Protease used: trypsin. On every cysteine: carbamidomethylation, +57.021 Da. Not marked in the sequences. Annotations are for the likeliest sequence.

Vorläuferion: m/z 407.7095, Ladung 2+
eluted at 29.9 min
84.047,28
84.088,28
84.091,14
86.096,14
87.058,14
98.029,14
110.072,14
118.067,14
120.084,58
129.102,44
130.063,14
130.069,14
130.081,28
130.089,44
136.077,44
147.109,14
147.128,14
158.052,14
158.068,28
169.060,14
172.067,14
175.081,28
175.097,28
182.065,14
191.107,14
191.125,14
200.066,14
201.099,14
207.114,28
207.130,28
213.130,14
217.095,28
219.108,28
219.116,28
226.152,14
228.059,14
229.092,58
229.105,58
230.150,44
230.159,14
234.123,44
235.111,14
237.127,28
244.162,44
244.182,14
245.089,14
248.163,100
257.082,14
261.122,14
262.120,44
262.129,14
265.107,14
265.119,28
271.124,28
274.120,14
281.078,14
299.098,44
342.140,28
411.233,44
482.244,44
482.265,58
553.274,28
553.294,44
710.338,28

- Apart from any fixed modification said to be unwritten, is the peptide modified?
  Nope.

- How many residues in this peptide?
  Number of residues: 7.

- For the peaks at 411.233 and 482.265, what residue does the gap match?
  The distance between the peaks is 71.032, which fits the residue mass of alanine (A), 71.037.

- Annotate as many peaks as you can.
  147.109 -> y1, 248.163 -> y2, 411.233 -> y3, 482.265 -> y4, 553.294 -> y5, 262.120 -> b2, 129.102 -> y1-H2O, 130.089 -> y1-NH3, 230.150 -> y2-H2O, 245.089 -> b2-NH3, 87.058 -> a1, 234.123 -> a2, 120.084 -> imm(F), 136.077 -> imm(Y)

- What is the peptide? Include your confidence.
  NFAAYTK
Probability: 99%